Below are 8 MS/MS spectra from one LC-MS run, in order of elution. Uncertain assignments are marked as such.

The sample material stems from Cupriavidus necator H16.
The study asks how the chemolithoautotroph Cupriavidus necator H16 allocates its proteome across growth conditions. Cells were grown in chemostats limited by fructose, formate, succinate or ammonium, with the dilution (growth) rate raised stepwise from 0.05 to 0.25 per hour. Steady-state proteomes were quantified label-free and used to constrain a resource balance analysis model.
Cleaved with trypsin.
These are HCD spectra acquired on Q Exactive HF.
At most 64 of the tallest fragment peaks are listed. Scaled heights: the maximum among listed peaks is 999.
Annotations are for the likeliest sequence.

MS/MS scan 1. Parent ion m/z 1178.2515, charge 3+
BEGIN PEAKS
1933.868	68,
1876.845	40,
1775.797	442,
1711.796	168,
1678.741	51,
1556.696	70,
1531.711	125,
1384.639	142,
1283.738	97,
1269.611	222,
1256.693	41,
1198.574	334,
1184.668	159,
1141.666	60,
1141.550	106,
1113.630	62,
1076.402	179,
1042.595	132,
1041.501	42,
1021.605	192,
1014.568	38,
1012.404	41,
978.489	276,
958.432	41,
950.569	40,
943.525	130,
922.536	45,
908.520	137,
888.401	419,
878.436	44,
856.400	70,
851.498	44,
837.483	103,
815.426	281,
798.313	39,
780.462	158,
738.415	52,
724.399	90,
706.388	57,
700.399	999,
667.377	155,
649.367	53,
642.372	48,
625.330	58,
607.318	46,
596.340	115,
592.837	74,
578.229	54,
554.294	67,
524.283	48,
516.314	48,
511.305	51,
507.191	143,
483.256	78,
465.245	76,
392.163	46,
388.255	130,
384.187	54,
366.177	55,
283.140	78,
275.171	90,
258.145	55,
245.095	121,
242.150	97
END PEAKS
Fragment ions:
y2+: 275.171
y3+: 388.255
y4+: 516.314
y6+: 700.399
y7+: 815.426
y8+: 978.489
y9+: 1141.550
y10+: 1198.574
y11+: 1269.611
y12+: 1384.639
y13+: 1531.711
y14+: 1678.741
y15+: 1775.797
y15++: 888.401
y16+: 1876.845
y17+: 1933.868
b3+: 242.150
b7+: 524.283
b8+: 625.330
b9+: 724.399
b10+: 837.483
b11+: 908.520
b12+: 1021.605
b13+: 1184.668
b14+: 1283.738
y2-NH3+: 258.145
y15-CH4SO+: 1711.796
y15-CH4SO++: 856.400
y17-H2O++: 958.432
b8-H2O+: 607.318
b9-H2O+: 706.388
internal-PM(+15.99): 245.095
internal-APGG: 283.140
internal-PGGAT: 384.187
internal-PM(+15.99)F: 392.163
internal-PGGATV: 483.256
internal-PM(+15.99)FD: 507.191
internal-PSQLQ: 554.294
internal-PM(+15.99)FDA: 578.229
Best hit: VAAPGGATVLALYVVDTGTPM(+15.99)FDAGYYDPSQLQK via the M+1 peak
Assignment confidence: firm, 99%
Runners-up: none in contention
Elemental formula: C160H243N37O51S; Calculated mass: 3530.7279 Da; Intensity explained: 76%

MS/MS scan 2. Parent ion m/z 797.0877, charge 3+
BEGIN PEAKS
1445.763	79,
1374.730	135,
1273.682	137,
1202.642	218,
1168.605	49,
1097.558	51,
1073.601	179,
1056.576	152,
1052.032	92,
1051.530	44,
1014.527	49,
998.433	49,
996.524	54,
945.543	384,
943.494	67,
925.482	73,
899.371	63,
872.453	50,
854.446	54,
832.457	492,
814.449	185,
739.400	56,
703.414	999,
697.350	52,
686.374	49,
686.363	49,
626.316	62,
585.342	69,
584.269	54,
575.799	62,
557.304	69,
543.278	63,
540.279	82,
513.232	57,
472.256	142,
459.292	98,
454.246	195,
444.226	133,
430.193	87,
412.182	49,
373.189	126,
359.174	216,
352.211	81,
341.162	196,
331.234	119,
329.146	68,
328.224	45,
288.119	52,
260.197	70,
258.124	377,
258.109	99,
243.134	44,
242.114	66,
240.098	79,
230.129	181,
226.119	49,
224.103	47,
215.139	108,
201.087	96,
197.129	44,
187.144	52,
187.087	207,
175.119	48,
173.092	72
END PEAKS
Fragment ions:
y2+: 260.197
y3+: 331.234
y4+: 459.292
y6+: 703.414
y6++: 352.211
y7+: 832.457
y8+: 945.543
y9+: 1073.601
y10+: 1202.642
y11+: 1273.682
y12+: 1374.730
y13+: 1445.763
b2+: 258.124
b3+: 359.174
b4+: 472.256
b5+: 585.342
b8+: 872.453
b9+: 943.494
b10+: 1014.527
y7-H2O+: 814.449
y9-NH3+: 1056.576
b3-H2O+: 341.162
b4-H2O+: 454.246
b8-H2O+: 854.446
b9-H2O+: 925.482
b10-H2O+: 996.524
b11-H2O+: 1097.558
b12-H2O+: 1168.605
a2+: 230.129
internal-AT: 173.092
internal-TL-CO: 187.144
internal-TL-H2O: 197.129
internal-AE: 201.087
internal-TL: 215.139
internal-EQ-H2O: 240.098
internal-LE: 243.134
internal-EQ: 258.109
internal-TDA: 288.119
internal-TLI: 328.224
internal-AEQ: 329.146
internal-PFQ: 373.189
internal-TAEQ: 430.193
internal-PFQA: 444.226
Best hit: AWTLITDAAATAEQLEPFQALK via the M+1 peak
Assignment confidence: firm, 99%
Runners-up: none in contention
Elemental formula: C109H170N26O34; Calculated mass: 2387.2373 Da; Intensity explained: 82%

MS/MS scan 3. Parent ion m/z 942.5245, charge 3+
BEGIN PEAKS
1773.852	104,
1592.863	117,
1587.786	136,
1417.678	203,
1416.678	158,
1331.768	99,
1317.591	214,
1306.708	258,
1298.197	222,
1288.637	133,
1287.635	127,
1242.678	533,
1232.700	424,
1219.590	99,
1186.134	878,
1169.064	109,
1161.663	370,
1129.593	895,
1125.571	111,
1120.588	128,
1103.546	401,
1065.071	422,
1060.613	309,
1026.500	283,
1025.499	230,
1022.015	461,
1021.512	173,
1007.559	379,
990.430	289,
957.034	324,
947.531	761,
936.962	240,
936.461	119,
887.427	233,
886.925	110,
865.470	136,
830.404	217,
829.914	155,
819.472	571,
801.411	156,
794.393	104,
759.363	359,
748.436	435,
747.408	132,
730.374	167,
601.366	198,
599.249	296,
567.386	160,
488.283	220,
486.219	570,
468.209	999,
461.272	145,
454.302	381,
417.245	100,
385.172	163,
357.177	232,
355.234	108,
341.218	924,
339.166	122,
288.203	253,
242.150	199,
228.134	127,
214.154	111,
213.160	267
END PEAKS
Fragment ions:
y2+: 288.203
y3+: 417.245
y4+: 488.283
y5+: 601.366
y6+: 748.436
y7+: 819.472
y8+: 947.531
y9+: 1060.613
y10+: 1161.663
y11+: 1232.700
y12+: 1331.768
y17++: 957.034
y18++: 1007.559
y19++: 1065.071
y20++: 1129.593
y21++: 1186.134
y22++: 1242.678
y23++: 1306.708
b2+: 213.160
b3+: 341.218
b4+: 454.302
b5+: 567.386
b13++: 747.408
b14+: 1592.863
y20-H2O++: 1120.588
y23-NH3++: 1298.197
internal-QL-CO: 214.154
internal-VQ: 228.134
internal-QL: 242.150
internal-QLL: 355.234
Best hit: LVQLLEDTPREQAVATLQAFIAEIR via the M+1 peak
Assignment confidence: firm, 99%
Runners-up: none in contention
Elemental formula: C126H210N34O39; Calculated mass: 2823.5494 Da; Intensity explained: 57%

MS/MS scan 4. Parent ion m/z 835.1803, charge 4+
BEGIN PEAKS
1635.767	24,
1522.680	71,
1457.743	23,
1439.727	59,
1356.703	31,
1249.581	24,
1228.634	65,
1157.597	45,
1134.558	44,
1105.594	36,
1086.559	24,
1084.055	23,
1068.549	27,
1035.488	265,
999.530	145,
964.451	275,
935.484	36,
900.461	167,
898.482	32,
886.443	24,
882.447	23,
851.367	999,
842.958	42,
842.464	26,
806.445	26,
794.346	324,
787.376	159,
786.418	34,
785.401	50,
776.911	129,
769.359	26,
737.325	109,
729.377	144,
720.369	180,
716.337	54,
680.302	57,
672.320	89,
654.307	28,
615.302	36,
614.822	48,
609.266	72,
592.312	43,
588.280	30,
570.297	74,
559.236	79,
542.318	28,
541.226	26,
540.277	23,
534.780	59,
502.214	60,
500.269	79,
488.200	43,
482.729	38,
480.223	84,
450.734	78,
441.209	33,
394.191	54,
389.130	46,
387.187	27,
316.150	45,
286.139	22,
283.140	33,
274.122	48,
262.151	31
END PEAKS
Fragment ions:
y2+: 262.151
b2+: 274.122
b6+: 588.280
b7+: 716.337
b8+: 787.376
b9+: 900.461
b10+: 999.530
b11+: 1086.559
b12+: 1157.597
b13+: 1228.634
b14+: 1356.703
b15+: 1457.743
b8-H2O+: 769.359
b9-H2O+: 882.447
b11-H2O+: 1068.549
b15-H2O+: 1439.727
Best hit: LC(+57.02)GSGLQAIVSAAQTILLGDTDVAIGGGAESM(+15.99)SR via the M+3 peak
Assignment confidence: good, 90%
Runners-up: none in contention
Elemental formula: C138H236N40O51S2; Calculated mass: 3333.6545 Da; Intensity explained: 19%

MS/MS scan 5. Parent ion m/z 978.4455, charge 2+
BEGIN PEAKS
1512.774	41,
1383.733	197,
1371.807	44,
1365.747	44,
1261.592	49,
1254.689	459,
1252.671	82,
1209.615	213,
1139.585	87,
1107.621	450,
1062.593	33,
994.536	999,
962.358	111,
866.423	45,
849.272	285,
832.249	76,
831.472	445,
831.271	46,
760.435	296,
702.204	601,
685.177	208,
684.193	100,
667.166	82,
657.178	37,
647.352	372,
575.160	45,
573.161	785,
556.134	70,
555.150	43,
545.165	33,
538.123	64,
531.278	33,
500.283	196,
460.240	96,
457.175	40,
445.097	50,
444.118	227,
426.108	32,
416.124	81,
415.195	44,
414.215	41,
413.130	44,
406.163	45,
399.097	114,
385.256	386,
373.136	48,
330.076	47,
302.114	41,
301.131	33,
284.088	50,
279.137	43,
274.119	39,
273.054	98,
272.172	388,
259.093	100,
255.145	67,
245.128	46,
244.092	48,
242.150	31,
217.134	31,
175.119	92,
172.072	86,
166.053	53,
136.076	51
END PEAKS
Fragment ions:
y1+: 175.119
y2+: 272.172
y3+: 385.256
y4+: 500.283
y5+: 647.352
y6+: 760.435
y7+: 831.472
y8+: 994.536
y9+: 1107.621
y10+: 1254.689
y11+: 1383.733
y12+: 1512.774
b2+: 273.054
b3+: 330.076
b4+: 444.118
b5+: 573.161
b6+: 702.204
b7+: 849.272
b8+: 962.358
y2-NH3+: 255.145
b4-H2O+: 426.108
b5-H2O+: 555.150
b5-NH3+: 556.134
b6-H2O+: 684.193
b6-NH3+: 685.177
b7-NH3+: 832.249
a4+: 416.124
a5+: 545.165
internal-GN: 172.072
internal-NE: 244.092
internal-EE: 259.093
internal-NEE: 373.136
internal-EEF: 406.163
immonium Y: 136.076
Best hit: C(+39.99)EGNEEFIYALFDLPR
Assignment confidence: fair, 75%
Runners-up: none in contention

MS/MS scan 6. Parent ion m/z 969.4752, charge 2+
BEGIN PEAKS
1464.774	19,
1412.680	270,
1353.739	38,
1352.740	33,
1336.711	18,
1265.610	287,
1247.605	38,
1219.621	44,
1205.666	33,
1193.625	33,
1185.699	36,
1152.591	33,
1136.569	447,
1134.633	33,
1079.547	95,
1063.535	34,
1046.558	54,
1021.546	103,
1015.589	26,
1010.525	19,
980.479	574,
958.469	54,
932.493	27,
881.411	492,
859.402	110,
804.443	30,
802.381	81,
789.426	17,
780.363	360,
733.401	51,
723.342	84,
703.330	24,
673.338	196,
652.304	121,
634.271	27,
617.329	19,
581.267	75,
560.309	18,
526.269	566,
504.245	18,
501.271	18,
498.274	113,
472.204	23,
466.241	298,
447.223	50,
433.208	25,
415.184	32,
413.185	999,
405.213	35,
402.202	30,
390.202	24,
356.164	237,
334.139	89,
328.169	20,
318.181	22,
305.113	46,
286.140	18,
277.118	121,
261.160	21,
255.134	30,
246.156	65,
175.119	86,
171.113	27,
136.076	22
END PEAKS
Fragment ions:
y1+: 175.119
y2+: 246.156
y4+: 466.241
y5+: 581.267
y6+: 652.304
y7+: 723.342
y8+: 780.363
y9+: 881.411
y10+: 980.479
y11+: 1079.547
y12+: 1136.569
y13+: 1265.610
y14+: 1412.680
b3+: 356.164
b4+: 413.185
b5+: 526.269
b6+: 673.338
b7+: 802.381
b8+: 859.402
b9+: 958.469
y13-H2O+: 1247.605
a3+: 328.169
a5+: 498.274
internal-LG: 171.113
internal-LF: 261.160
internal-FE: 277.118
internal-EGV: 286.140
internal-GLF: 318.181
internal-FEG: 334.139
internal-LFE: 390.202
internal-FEGV: 433.208
internal-GLFE: 447.223
immonium Y: 136.076
Best hit: C(+39.99)VLGLFEGVVTGAADGYAR
Assignment confidence: fair, 70%
Runners-up: none in contention

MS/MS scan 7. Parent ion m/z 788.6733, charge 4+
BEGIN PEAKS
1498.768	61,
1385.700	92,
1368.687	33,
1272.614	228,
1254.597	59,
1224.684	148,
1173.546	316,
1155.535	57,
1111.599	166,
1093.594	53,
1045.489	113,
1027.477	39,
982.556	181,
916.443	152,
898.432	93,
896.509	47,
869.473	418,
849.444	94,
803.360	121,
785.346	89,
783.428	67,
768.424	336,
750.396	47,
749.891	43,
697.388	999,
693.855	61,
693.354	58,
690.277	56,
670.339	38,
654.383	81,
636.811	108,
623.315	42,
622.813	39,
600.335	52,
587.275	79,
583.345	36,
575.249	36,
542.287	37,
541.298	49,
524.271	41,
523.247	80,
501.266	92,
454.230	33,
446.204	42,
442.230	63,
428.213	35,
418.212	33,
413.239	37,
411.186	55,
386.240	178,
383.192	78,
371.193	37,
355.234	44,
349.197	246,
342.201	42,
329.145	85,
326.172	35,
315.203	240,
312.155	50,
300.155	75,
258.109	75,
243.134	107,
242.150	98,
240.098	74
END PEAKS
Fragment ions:
y3+: 315.203
y4+: 386.240
y5+: 501.266
y6+: 600.335
y7+: 697.388
y7++: 349.197
y8+: 768.424
y9+: 869.473
y10+: 982.556
y11+: 1111.599
y12+: 1224.684
b5+: 446.204
b6+: 575.249
b7+: 690.277
b8+: 803.360
b9+: 916.443
b10+: 1045.489
b11+: 1173.546
b12+: 1272.614
b13+: 1385.700
y11-H2O+: 1093.594
b8-H2O+: 785.346
b9-H2O+: 898.432
b10-H2O+: 1027.477
b11-H2O+: 1155.535
b12-H2O+: 1254.597
a5+: 418.212
internal-EQ-H2O: 240.098
internal-LQ: 242.150
internal-LE: 243.134
internal-EQ: 258.109
internal-AEV: 300.155
internal-PVD: 312.155
internal-QAE: 329.145
internal-DLL: 342.201
internal-LLQ: 355.234
internal-LEQ: 371.193
internal-APVD: 383.192
internal-AEVL: 413.239
internal-QAEV: 428.213
internal-LQAE: 442.230
Best hit: MGTGVEDLLEQVLLQAEVLELTAPVDAPAK via the M+2 peak
Assignment confidence: firm, 99%
Runners-up: none in contention
Elemental formula: C139H233N33O47S; Calculated mass: 3148.6577 Da; Intensity explained: 81%

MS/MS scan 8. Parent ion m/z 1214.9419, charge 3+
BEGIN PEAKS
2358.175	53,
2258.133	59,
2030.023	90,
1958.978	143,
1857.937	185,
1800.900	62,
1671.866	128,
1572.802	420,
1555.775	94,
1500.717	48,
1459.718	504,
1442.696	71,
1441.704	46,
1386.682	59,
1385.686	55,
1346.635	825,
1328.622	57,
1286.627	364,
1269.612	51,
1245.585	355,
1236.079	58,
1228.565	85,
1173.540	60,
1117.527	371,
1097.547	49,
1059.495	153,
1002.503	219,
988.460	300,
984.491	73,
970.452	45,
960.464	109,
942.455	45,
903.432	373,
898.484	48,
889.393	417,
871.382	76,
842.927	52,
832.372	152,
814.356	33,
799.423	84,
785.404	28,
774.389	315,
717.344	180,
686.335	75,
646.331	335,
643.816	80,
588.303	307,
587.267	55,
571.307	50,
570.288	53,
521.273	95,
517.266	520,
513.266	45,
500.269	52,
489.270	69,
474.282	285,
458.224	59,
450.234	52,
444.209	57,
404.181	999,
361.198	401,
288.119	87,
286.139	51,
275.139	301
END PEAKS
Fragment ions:
y2+: 361.198
y3+: 474.282
y5+: 646.331
y6+: 774.389
y7+: 903.432
y8+: 1002.503
y9+: 1117.527
y10+: 1245.585
y11+: 1346.635
y12+: 1459.718
y13+: 1572.802
y14+: 1671.866
y15+: 1800.900
y16+: 1857.937
y17+: 1958.978
y18+: 2030.023
y20+: 2258.133
b2+: 275.139
b3+: 404.181
b4+: 517.266
b5+: 588.303
b6+: 717.344
b7+: 832.372
b8+: 889.393
b9+: 988.460
b10+: 1059.495
b11+: 1173.540
b12+: 1286.627
b13+: 1385.686
b14+: 1500.717
y8-H2O+: 984.491
y10-NH3+: 1228.565
y11-H2O+: 1328.622
y12-H2O+: 1441.704
y12-NH3+: 1442.696
y13-NH3+: 1555.775
b5-H2O+: 570.288
b7-H2O+: 814.356
b8-H2O+: 871.382
b9-H2O+: 970.452
a4+: 489.270
a9+: 960.464
internal-GEV: 286.139
internal-TGE: 288.119
internal-TQDV: 444.209
internal-LTQD: 458.224
b13+ isotope: 1386.682
Best hit: (+26.02)-TFEIAEDGVANIVDLATGEVLLTQDVEQGDIWR
Assignment confidence: fair, 75%
Runners-up: none in contention